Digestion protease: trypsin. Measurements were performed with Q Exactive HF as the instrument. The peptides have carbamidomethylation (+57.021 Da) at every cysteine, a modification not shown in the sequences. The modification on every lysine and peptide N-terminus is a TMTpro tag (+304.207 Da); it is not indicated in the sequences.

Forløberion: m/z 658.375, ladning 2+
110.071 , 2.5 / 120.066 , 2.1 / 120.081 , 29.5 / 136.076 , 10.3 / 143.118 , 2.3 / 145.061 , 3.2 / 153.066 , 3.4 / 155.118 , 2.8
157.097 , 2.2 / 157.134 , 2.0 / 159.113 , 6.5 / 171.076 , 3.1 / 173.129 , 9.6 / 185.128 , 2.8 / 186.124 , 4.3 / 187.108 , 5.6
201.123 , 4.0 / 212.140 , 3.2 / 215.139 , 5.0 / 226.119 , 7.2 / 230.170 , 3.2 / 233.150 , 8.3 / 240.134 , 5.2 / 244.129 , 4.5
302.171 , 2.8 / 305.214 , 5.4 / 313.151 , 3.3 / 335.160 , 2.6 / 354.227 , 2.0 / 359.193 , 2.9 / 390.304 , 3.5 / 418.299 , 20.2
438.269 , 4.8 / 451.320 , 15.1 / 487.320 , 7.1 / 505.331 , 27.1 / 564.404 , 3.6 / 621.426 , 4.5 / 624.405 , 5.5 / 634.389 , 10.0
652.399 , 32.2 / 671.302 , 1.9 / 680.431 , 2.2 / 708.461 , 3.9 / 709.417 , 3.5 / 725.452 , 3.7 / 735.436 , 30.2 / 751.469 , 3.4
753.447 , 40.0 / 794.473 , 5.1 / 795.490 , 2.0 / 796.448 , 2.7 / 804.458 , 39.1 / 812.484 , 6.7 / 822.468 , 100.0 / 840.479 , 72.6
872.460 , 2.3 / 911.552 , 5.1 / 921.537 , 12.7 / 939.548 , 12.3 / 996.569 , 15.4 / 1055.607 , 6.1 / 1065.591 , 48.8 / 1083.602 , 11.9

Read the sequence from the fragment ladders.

Taking the precursor at m/z 658.375 with its charge of 2+, we get a neutral mass of 1314.735 Da.

The b ladder begins at 1.007 (a proton) and is read from the N-terminus:
b1 418.299: +417.292 = L/I with the terminal +304.21
b2 505.331: +87.032 = S
b3 652.399: +147.068 = F
b4 753.447: +101.048 = T
b5 840.479: +87.032 = S
b6 939.548: +99.069 = V
b7 996.569: +57.021 = G
b8 1083.602: +87.033 = S
Last b ion to whole peptide (MH+, less water): 214.13 = a mass that would fit L/I + T

Sequence with mass gaps: LSFTSVGS{214.13}. Read L as L or I.

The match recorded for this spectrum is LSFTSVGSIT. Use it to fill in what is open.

214.13 = IT (calculated 214.132)
Total: 1314.736 Da calculated, 1314.735 Da from the precursor.

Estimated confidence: 0.99
Assignments: 822.468 b5-H2O, 840.479 b5, 1065.591 b8-H2O, 753.447 b4, 652.399 b3, 735.436 b4-H2O, 120.081 imm(F), 505.331 b2, 418.299 b1, 996.569 b7, 921.537 b6-H2O, 939.548 b6, 1083.602 b8, 634.389 b3-H2O, 173.129 internal SI-CO, 233.150 y2, 226.119 internal SVG-H2O, 487.320 b2-H2O, 812.484 a5, 159.113 internal SV-CO, 1055.607 a8, 187.108 internal SV, 624.405 a3, 305.214 tag ion, 911.552 a6, 215.139 y2-H2O, 244.129 internal SVG, 201.123 internal SI, 725.452 a4, 390.304 a1, 145.061 internal GS, 359.193 y4-H2O, 302.171 y3-H2O, 157.097 internal VG, 120.066 y1